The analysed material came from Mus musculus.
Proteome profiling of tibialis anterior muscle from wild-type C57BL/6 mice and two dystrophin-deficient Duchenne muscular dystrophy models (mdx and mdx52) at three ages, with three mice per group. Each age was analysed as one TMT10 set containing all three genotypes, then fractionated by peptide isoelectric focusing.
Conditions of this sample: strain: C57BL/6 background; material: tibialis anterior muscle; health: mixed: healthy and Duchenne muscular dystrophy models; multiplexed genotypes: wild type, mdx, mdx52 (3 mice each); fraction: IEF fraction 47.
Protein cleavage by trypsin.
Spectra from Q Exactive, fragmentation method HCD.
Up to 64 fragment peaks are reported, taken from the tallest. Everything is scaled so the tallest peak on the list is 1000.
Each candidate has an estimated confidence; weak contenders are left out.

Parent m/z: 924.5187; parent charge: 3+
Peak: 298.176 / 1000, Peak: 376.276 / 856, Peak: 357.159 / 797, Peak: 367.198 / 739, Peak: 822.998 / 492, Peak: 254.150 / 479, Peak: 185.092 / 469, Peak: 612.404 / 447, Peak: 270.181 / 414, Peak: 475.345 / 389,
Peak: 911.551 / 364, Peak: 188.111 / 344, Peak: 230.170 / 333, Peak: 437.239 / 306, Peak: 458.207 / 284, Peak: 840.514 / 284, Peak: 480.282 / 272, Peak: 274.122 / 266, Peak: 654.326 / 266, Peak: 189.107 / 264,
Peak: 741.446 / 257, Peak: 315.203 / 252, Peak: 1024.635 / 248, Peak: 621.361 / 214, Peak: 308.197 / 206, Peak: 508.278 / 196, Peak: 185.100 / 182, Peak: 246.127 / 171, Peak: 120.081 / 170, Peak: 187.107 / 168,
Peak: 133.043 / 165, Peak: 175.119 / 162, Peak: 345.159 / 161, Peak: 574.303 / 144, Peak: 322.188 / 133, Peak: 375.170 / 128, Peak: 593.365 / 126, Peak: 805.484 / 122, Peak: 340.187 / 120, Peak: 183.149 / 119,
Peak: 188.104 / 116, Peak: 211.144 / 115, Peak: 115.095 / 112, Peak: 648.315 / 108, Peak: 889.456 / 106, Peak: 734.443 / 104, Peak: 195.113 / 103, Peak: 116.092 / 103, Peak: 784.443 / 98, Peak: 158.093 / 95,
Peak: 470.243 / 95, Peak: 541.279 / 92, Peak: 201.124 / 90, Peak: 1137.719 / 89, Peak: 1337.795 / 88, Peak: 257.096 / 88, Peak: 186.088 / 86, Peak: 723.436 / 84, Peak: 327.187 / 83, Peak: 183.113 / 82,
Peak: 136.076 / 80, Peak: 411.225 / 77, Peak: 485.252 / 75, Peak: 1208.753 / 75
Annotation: y1 at 376.276, y2 at 475.345, y3 at 612.404, y4 at 741.446, y5 at 840.514, y6 at 911.551, y7 at 1024.635, y8 at 1137.719, y9 at 1208.753, y10 at 1337.795, y13^2+ at 822.998, b2 at 185.092, b3 at 298.176, b4 at 458.207, y4-H2O at 723.436, b6-H2O at 654.326, a3 at 270.181, internal-NA-CO at 158.093, internal-TV-H2O at 183.113, internal-PL-CO at 183.149, internal-NA at 186.088, internal-PP at 195.113, internal-TV at 201.124, internal-PL at 211.144, internal-LC[Carbamidomethyl]-CO at 246.127, internal-LC[Carbamidomethyl] at 274.122, internal-PPL at 308.197, internal-PLE at 340.187, internal-ALC[Carbamidomethyl] at 345.159, internal-C[Carbamidomethyl]LT-H2O at 357.159, internal-C[Carbamidomethyl]LT at 375.170, internal-PLEA at 411.225, internal-PPLE at 437.239, internal-PPLEA at 508.278, internal-PPLEAL at 621.361, C(cam) immonium at 133.043, tag ion at 230.170
Candidate sequences:
#1 [Acetyl]-AALC[Carbamidomethyl]LTVNAGNPPLEALLAVEHVK[TMT6plex]	0.99
Modifications: acetylation on the N-terminus, carbamidomethylation on C4 and a TMT 6/10/11-plex tag on K24; Molecular formula: C121[13C]4H208N31[15N]O36S; Monoisotopic mass: 2770.5254 Da; Precursor mass error: +3.2 ppm; Intensity explained: 67%; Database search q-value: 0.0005; Source protein: Bifunctional glutamate/proline--tRNA ligase (Eprs1, Q8CGC7); Taxon: Mus musculus; Neutral mass: 2770.534 Da